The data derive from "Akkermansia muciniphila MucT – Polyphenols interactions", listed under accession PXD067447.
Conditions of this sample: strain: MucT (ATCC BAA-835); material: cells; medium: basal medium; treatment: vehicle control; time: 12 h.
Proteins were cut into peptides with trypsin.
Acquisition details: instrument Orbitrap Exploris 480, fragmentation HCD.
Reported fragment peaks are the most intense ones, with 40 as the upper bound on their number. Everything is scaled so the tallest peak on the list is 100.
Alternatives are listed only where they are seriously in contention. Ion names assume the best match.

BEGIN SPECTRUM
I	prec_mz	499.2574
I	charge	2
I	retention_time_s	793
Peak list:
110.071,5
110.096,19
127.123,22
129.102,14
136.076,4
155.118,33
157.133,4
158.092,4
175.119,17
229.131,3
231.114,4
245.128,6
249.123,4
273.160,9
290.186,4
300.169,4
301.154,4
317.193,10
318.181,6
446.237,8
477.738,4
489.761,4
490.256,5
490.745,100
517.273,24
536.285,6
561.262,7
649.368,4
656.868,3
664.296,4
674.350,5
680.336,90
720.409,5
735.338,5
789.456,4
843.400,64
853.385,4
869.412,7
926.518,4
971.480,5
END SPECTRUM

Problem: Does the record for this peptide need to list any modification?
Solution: Yes. To report: an acetaldehyde adduct on the N-terminus.

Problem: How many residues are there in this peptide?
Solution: 8 residues long.

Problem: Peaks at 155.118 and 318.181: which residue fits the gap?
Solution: The observed gap, 163.063, agrees with the residue mass of tyrosine (Y), 163.063.

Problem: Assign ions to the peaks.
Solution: [(175.119, "y1 +R"), (317.193, "y3 +AA"), (446.237, "y4 +E"), (517.273, "y5 +A"), (680.336, "y6 +Y"), (843.400, "y7 +Y"), (155.118, "b1 +(+26)-K"), (318.181, "b2 +Y"), (158.092, "y1-NH3"), (229.131, "y2-NH3"), (300.169, "b2-H2O"), (301.154, "b2-NH3"), (664.296, "b5-NH3"), (735.338, "b6-NH3"), (127.123, "a1"), (290.186, "a2"), (490.256, "prec-H2O++"), (490.745, "prec-NH3++"), (136.076, "Y immonium")]

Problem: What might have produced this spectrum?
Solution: (+26)-KYYAEAAR (confidence 90%)